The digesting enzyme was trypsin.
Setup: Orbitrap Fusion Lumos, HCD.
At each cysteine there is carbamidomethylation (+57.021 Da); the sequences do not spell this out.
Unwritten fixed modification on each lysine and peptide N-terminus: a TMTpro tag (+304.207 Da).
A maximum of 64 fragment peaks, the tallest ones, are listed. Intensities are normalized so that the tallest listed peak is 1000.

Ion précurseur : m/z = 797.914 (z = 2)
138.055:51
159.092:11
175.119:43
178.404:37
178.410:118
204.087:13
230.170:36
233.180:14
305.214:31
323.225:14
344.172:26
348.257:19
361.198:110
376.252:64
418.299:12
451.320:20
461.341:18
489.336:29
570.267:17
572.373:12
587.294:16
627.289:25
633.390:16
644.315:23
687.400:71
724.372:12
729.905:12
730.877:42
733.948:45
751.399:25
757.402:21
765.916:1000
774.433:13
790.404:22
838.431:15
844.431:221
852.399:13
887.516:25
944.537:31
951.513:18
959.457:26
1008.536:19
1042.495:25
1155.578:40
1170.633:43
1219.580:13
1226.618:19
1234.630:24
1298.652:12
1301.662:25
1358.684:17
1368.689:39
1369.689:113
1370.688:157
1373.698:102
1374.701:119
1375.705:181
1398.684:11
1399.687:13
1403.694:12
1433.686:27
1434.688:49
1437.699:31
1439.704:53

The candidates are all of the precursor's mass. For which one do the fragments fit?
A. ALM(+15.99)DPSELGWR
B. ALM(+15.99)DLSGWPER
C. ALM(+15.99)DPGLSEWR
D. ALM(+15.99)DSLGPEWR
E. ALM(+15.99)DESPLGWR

D fits best. For the b and y ions, the match counts are 9 for A, 11 for B, 9 for C, 15 for D and 9 for E.

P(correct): 99%
Peak assignments:
159.092: immonium W
175.119: y1
305.214: whole tag
344.172: y2-NH3
348.257: a1
361.198: y2
376.252: b1
461.341: a2
489.336: b2
570.267: y4-NH3
572.373: b3-CH4SO
587.294: y4
627.289: y5-NH3
644.315: y5
687.400: b4-CH4SO
751.399: b4
757.402: y6
765.916: parent-CH4SO(2+)
774.433: b5-CH4SO
838.431: b5
844.431: y7
887.516: b6-CH4SO
944.537: b7-CH4SO
951.513: b6
959.457: y8
1008.536: b7
1042.495: y9-CH4SO
1155.578: y10-CH4SO
1170.633: b9-CH4SO
1219.580: y10
1234.630: b9